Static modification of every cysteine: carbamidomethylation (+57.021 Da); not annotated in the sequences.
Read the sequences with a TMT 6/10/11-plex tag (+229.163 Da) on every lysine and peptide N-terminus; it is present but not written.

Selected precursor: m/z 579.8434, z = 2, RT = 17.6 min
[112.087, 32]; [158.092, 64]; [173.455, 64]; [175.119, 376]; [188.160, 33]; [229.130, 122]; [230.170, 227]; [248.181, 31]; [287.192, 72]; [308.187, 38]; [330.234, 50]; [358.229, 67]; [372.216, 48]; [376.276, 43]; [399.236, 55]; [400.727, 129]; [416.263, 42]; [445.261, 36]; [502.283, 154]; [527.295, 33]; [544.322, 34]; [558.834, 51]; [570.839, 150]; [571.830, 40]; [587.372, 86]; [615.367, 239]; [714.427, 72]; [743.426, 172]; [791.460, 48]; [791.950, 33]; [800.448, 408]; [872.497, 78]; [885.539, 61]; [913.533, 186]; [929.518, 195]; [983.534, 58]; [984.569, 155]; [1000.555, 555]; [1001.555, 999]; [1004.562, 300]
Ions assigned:
175.12 → y(1)
416.26 → y(4)
544.32 → y(5)
714.43 → y(7)
872.50 → y(9)
287.19 → b(1)
358.23 → b(2)
445.26 → b(3)
502.28 → b(4)
615.37 → b(5)
743.43 → b(6)
800.45 → b(7)
913.53 → b(8)
984.57 → b(9)
158.09 → y(1)-NH3
229.13 → y(2)-NH3
399.24 → y(4)-NH3
527.30 → y(5)-NH3
330.23 → a(2)
587.37 → a(5)
885.54 → a(8)
570.84 → precursor-H2O++
112.09 → immonium R-NH3
230.17 → whole tag
Proposed peptides:
  GASGIQGLAR | very high, 99%
Modifications: only the fixed ones; Elemental formula: C46[13C]4H88N15[15N]O15; Mass error: +0.2 ppm; Matched intensity: 53%; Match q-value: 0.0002; Taxon: Homo sapiens; Order taken from the database: none

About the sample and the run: Derived from Homo sapiens. Recorded for this sample: material: sperm from semen; clinical group: normal. Protein digestion was performed with trypsin. The fragmentation method was HCD, and the measurements were made on Orbitrap Fusion.